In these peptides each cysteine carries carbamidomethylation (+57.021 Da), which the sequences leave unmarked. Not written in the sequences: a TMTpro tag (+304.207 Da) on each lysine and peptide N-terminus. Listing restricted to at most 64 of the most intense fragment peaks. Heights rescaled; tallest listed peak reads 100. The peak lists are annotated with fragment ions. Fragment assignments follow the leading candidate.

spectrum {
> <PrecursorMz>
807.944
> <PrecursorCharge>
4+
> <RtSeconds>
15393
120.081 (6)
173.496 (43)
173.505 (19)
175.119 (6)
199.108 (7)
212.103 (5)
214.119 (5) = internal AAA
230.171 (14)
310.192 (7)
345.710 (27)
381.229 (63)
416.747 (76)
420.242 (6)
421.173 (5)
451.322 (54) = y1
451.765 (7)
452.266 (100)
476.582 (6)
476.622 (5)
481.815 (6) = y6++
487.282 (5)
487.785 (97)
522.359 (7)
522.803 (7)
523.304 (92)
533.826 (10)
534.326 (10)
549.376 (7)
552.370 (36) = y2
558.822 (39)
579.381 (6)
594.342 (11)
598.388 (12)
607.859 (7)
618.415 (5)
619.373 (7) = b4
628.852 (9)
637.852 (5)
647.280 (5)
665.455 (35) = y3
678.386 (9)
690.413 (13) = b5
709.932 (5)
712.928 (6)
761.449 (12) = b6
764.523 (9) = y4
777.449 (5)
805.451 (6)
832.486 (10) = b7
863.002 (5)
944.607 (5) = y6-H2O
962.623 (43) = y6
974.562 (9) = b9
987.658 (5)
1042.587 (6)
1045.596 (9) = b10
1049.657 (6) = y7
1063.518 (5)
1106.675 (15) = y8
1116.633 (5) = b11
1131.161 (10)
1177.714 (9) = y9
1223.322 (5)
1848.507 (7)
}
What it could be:
1. ATAAAAAAAAAASVASASSSSTAGSPTVLTK - 0.99
Modified residues: only the fixed ones
Chemical formula: C124[13C]14H236N34[15N]4O49
Matched intensity: 26%
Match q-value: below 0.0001
Protein match: Inner centromere protein (Incenp, Q9WU62)
Protein positions: 123-153
Protein's organism: Mus musculus
Order not fixed by the main ion series: A1-A4, A12-T22, P26-T27

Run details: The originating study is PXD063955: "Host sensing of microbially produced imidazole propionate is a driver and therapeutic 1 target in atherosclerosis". Biological source: Mus musculus. Protease for the digest: trypsin. Fragmentation: HCD; instrument: Orbitrap Fusion.